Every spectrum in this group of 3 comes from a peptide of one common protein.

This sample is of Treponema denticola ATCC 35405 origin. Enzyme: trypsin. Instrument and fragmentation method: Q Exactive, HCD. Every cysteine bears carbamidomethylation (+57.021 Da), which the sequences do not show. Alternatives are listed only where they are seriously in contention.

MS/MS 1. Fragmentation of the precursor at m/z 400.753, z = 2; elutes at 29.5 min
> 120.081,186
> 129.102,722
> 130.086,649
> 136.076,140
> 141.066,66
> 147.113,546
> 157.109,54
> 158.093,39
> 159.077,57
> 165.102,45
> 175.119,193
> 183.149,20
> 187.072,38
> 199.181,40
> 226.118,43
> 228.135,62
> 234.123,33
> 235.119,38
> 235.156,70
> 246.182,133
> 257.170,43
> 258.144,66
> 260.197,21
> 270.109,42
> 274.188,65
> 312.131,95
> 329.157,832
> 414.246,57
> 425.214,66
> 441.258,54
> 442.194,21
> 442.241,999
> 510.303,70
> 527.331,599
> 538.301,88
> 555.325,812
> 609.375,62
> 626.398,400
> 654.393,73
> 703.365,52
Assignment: RGDLLVK (confidence 0.95)
Peaks accounted for: 442.241 -> b4; 329.157 -> b3; 555.325 -> b5; 129.102 -> y1-H2O; 130.086 -> y1-NH3; 527.331 -> a5; 147.113 -> y1; 626.398 -> a6; 246.182 -> y2; 312.131 -> b3-NH3; 538.301 -> b5-NH3; 654.393 -> b6; 425.214 -> b4-NH3; 414.246 -> a4

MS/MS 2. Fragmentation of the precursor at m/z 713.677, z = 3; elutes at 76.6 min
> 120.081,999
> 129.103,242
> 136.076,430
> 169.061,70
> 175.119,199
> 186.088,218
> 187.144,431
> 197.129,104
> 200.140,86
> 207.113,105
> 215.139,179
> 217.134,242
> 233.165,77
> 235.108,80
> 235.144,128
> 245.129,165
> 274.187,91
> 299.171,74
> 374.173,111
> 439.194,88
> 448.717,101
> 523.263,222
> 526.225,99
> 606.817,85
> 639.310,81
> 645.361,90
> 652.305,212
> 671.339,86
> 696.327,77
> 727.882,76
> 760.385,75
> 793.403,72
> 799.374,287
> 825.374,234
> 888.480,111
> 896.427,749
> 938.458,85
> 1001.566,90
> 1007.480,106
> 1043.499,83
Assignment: TEAHSLGELSAFPFEFNSR (confidence 0.99)
Peaks accounted for: 120.081 -> immonium F; 896.427 -> y7; 799.374 -> y6; 217.134 -> int. FP-CO; 825.374 -> b8; 523.263 -> y4; 652.305 -> y5; 175.119 -> y1; 245.129 -> int. FP; 374.173 -> int. PFE; 1007.480 -> b10-H2O; 448.717 -> y7²⁺; 526.225 -> b5; 439.194 -> b4; 938.458 -> b9; 1043.499 -> y8; 639.310 -> b6; 696.327 -> b7

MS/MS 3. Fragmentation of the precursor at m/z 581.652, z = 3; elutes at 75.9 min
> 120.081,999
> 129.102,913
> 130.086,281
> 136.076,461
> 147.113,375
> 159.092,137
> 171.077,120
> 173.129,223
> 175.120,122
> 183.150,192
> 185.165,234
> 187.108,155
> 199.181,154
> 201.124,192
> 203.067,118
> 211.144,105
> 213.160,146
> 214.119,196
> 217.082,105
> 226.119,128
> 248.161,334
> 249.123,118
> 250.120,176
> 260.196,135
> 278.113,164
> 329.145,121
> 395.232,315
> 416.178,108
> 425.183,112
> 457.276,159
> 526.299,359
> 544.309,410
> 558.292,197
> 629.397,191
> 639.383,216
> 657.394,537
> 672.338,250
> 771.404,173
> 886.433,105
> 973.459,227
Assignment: KGGTLSILSDVNYFTK (confidence 0.99)
Peaks accounted for: 120.081 -> immonium F; 129.102 -> y1-H2O; 657.394 -> b7; 136.076 -> immonium Y; 544.309 -> b6; 147.113 -> y1; 526.299 -> b6-H2O; 248.161 -> y2; 395.232 -> y3; 130.086 -> y1-NH3; 672.338 -> y5; 973.459 -> y8; 173.129 -> int. LS-CO; 639.383 -> b7-H2O; 558.292 -> y4; 214.119 -> int. VN; 201.124 -> int. LS; 629.397 -> a7; 250.120 -> int. NY-CO; 771.404 -> y6; 278.113 -> int. NY; 457.276 -> b5; 226.119 -> b3-NH3; 329.145 -> int. DVN; 249.123 -> int. FT; 203.067 -> int. SD; 425.183 -> int. NYF; 416.178 -> int. SDVN; 886.433 -> y7

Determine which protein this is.
Uncharacterized protein (TDE_1941, Q73LC4).

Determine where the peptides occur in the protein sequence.
KGGTLSILSDVNYFTK (258-273), RGDLLVK (498-504), TEAHSLGELSAFPFEFNSR (572-590).

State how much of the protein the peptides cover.
Coverage 5% (42/926 residues).